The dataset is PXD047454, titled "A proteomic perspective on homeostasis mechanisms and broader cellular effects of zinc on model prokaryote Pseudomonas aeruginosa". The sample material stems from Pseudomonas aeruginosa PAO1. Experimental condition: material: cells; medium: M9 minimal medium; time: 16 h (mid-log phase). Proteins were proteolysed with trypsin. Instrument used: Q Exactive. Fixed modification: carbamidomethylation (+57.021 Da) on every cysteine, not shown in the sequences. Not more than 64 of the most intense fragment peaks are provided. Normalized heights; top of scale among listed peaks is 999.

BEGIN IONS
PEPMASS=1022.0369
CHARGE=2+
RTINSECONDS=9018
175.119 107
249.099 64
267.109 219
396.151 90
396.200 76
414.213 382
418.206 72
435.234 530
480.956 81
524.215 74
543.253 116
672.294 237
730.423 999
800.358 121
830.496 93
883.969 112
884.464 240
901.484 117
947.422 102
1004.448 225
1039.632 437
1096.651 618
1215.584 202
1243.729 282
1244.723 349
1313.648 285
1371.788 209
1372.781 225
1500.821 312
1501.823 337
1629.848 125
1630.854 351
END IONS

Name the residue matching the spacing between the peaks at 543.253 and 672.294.
The gap amounts to 129.041; the matching residue is glutamate (E) at residue mass 129.043.

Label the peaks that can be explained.
175.119 (y1), 435.234 (y3), 730.423 (y6), 1039.632 (y9), 1096.651 (y10), 1243.729 (y11), 1371.788 (y12), 1500.821 (y13), 1629.848 (y14), 883.969 (y15(2+)), 414.213 (b3), 543.253 (b4), 672.294 (b5), 800.358 (b6), 947.422 (b7), 1004.448 (b8), 1313.648 (b11), 418.206 (y3-17), 396.200 (b3-18), 249.099 (HE-18 internal), 267.109 (HE internal), 396.151 (HEE internal), 1244.723 (y11 13C), 1372.781 (y12 13C), 1501.823 (y13 13C)

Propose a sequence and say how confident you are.
LYHEEQFGPLVPVVPYR (99%)